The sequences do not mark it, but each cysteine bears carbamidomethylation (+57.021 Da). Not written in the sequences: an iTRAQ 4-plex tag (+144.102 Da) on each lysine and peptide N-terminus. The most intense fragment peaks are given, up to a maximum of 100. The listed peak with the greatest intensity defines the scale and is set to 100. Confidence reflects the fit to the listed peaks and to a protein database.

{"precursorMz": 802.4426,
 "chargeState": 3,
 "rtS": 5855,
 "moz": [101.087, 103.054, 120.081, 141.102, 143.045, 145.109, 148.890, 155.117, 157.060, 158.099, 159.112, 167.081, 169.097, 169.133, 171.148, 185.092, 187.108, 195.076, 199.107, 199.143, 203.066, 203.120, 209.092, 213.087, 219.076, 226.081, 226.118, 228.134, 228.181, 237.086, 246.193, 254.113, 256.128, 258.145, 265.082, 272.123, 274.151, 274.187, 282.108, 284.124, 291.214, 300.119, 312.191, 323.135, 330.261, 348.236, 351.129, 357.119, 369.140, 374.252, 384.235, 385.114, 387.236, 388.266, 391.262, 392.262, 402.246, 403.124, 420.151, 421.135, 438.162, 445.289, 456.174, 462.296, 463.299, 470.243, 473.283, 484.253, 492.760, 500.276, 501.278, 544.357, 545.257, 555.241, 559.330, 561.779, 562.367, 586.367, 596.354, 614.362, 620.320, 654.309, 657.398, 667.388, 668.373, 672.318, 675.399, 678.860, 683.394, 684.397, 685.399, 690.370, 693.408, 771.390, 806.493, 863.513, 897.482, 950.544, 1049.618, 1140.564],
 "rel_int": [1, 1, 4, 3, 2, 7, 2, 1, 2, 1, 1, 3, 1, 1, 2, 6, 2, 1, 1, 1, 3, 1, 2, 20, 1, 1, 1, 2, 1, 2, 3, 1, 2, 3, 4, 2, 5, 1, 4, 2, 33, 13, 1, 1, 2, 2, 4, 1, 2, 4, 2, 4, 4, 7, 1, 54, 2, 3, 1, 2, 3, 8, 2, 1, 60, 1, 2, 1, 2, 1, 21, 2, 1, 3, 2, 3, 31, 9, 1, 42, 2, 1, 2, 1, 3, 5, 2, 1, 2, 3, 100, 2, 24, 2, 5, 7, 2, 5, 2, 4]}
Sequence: EINLAPDSSSVVVSGLMVATK
Match confidence: confident, 99%
Formula: C99[13C]6H181N25[15N]2O34S
Intensity explained: 81%
Backbone bonds with an ion: 15 of 20
Protein match: Fibronectin (FN1, P02751)
Position in protein: 1858-1878
Organism: Homo sapiens
Fragment annotation: int AP-28 = 141.102 | cleaved tag = 145.109 | int SV-28 = 159.112 | int AP = 169.097 | int VV-28 = 171.148 | int PD-28 = 185.092 | int SV = 187.108 | int VV = 199.143 | int DS = 203.066 | int PD = 213.087 | int IN = 228.134 | int SGL = 258.145 | b1 = 274.151 | y1-17 = 274.187 | int PDS-18 = 282.108 | int APD = 284.124 | y1 = 291.214 | int PDS = 300.119 | y2-18 = 374.252 | b2 = 387.236 | y2 = 392.262 | y3-18 = 445.289 | y3 = 463.299 | a3 = 473.283 | b3-17 = 484.253 | b3 = 501.278 | y4-18 = 544.357 | y4 = 562.367 | a4 = 586.367 | b4-18 = 596.354 | b4 = 614.362 | b5-18 = 667.388 | b5-17 = 668.373 | y5-18 = 675.399 | b5 = 685.399 | y5 = 693.408 | y6 = 806.493 | y7 = 863.513 | b7 = 897.482 | y8 = 950.544 | y9 = 1049.618 | b10-18 = 1140.564

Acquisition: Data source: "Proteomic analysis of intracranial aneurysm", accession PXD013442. organism=Homo sapiens. Conditions of this sample: material: brain vessel tissue; groups in itraq mix: control and three intracranial aneurysm subgroups (pooled). The proteins underwent trypsin digestion. Recorded with HCD fragmentation (instrument: LTQ Orbitrap).